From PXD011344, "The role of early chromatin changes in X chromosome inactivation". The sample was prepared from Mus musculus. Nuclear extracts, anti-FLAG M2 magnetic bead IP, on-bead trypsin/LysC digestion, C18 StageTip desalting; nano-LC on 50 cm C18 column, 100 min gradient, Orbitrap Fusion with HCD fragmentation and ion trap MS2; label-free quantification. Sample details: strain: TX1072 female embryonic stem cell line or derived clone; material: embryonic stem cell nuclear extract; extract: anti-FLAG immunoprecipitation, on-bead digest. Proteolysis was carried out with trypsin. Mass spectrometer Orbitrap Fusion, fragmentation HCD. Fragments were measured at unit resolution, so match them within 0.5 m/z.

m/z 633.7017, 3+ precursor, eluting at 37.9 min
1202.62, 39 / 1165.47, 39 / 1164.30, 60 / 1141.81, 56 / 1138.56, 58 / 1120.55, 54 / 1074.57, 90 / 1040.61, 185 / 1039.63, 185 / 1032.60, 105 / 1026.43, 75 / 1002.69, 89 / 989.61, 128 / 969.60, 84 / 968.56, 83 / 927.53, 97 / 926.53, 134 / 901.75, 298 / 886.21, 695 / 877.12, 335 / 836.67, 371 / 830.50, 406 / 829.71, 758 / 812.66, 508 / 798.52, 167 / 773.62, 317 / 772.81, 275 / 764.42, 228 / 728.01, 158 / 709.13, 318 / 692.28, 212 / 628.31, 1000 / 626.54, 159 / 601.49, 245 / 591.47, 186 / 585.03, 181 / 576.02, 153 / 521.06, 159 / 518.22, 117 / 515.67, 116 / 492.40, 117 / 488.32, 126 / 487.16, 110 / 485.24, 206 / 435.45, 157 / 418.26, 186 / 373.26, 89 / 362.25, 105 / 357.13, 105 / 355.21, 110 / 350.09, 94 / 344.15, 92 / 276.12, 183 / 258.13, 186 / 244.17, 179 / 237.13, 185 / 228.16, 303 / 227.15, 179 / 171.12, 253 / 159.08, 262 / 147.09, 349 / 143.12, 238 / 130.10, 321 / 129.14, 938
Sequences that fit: {"KLLKDVEALSQRLEEK": 0.99}
Elemental formula: C83H147N23O27
Bond coverage: 9 of 15
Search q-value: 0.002
Measured neutral mass: 1898.083 Da
Stretches of unproven order: D5-V6, E7-A8, L9-R12, L13-E14
Assignments:
1202.62, 39 "y10" / 1165.47, 39 "unassigned" / 1164.30, 60 "unassigned" / 1141.81, 56 "unassigned" / 1138.56, 58 "unassigned" / 1120.55, 54 "unassigned" / 1074.57, 90 "unassigned" / 1040.61, 185 "unassigned" / 1039.63, 185 "unassigned" / 1032.60, 105 "unassigned" / 1026.43, 75 "unassigned" / 1002.69, 89 "y8" / 989.61, 128 "unassigned" / 969.60, 84 "unassigned" / 968.56, 83 "unassigned" / 927.53, 97 "unassigned" / 926.53, 134 "unassigned" / 901.75, 298 "unassigned" / 886.21, 695 "y15^2+" / 877.12, 335 "b15^2+" / 836.67, 371 "unassigned" / 830.50, 406 "unassigned" / 829.71, 758 "y14^2+" / 812.66, 508 "b14^2+" / 798.52, 167 "a7" / 773.62, 317 "unassigned" / 772.81, 275 "y13^2+" / 764.42, 228 "unassigned" / 728.01, 158 "unassigned" / 709.13, 318 "y12^2+" / 692.28, 212 "unassigned" / 628.31, 1000 "unassigned" / 626.54, 159 "unassigned" / 601.49, 245 "unassigned" / 591.47, 186 "unassigned" / 585.03, 181 "unassigned" / 576.02, 153 "unassigned" / 521.06, 159 "unassigned" / 518.22, 117 "y4" / 515.67, 116 "unassigned" / 492.40, 117 "unassigned" / 488.32, 126 "unassigned" / 487.16, 110 "unassigned" / 485.24, 206 "unassigned" / 435.45, 157 "unassigned" / 418.26, 186 "unassigned" / 373.26, 89 "unassigned" / 362.25, 105 "unassigned" / 357.13, 105 "unassigned" / 355.21, 110 "b3" / 350.09, 94 "unassigned" / 344.15, 92 "unassigned" / 276.12, 183 "y2" / 258.13, 186 "y2-18" / 244.17, 179 "unassigned" / 237.13, 185 "unassigned" / 228.16, 303 "unassigned" / 227.15, 179 "unassigned" / 171.12, 253 "unassigned" / 159.08, 262 "unassigned" / 147.09, 349 "y1" / 143.12, 238 "unassigned" / 130.10, 321 "unassigned" / 129.14, 938 "y1-18"